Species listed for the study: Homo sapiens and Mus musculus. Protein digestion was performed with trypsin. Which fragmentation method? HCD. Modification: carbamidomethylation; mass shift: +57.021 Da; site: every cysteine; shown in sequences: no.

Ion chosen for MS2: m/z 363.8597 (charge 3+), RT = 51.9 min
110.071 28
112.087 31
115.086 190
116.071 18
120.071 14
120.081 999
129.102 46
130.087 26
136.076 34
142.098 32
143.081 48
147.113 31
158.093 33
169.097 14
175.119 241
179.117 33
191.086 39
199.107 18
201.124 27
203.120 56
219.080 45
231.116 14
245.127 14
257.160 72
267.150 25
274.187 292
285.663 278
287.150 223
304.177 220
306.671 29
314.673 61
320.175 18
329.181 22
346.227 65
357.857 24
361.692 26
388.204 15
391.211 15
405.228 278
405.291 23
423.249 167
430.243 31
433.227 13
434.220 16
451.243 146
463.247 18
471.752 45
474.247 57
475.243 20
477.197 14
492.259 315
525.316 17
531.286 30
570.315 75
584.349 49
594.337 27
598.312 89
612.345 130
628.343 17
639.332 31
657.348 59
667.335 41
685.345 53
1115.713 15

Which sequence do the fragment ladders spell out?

A precursor at m/z 363.8597 with charge 3+ means a neutral mass of 1088.557 Da.

The y series goes from the C-terminus, and its starting value is water plus a proton (19.018):
y1 175.119: +156.101 = R
y2 274.187: +99.068 = V
y3 405.228: +131.041 = M
y4 492.259: +87.031 = S
y5 639.332: +147.073 = F
Difference between MH+ and the last y ion: 450.23 = a gap of unknown composition

b series (read from the N-terminus; start 1.007, a proton):
b2 304.177: +303.170 = a gap, perhaps F + R
b3 451.243: +147.066 = F
b4 598.312: +147.069 = F
b5 685.345: +87.033 = S
Remainder from the last b ion to MH+ minus water: 386.21 = a gap of unknown composition

Putting the steps together: (303.170 Da)FFSMVR. This is not a full sequence.

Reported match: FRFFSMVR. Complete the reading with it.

The gap of 303.170 is FR, calculated 303.170.
Its calculated mass is 1088.559 Da, and the precursor gives 1088.557.

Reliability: 0.99
Peaks accounted for: 112.087 = imm. R-NH3, 120.081 = imm. F, 158.093 = y(1)-NH3, 175.119 = y(1), 191.086 = int. SM-CO, 203.120 = y(3)(2+), 219.080 = int. SM, 231.116 = int. MV, 257.160 = y(2)-NH3, 274.187 = y(2), 287.150 = b(2)-NH3, 304.177 = b(2), 357.857 = prec-H2O(3+), 388.204 = y(3)-NH3, 405.228 = y(3), 423.249 = a(3), 434.220 = b(3)-NH3, 451.243 = b(3), 471.752 = y(7)(2+), 474.247 = y(4)-H2O, 492.259 = y(4), 570.315 = a(4), 598.312 = b(4), 639.332 = y(5), 657.348 = a(5), 667.335 = b(5)-H2O, 685.345 = b(5)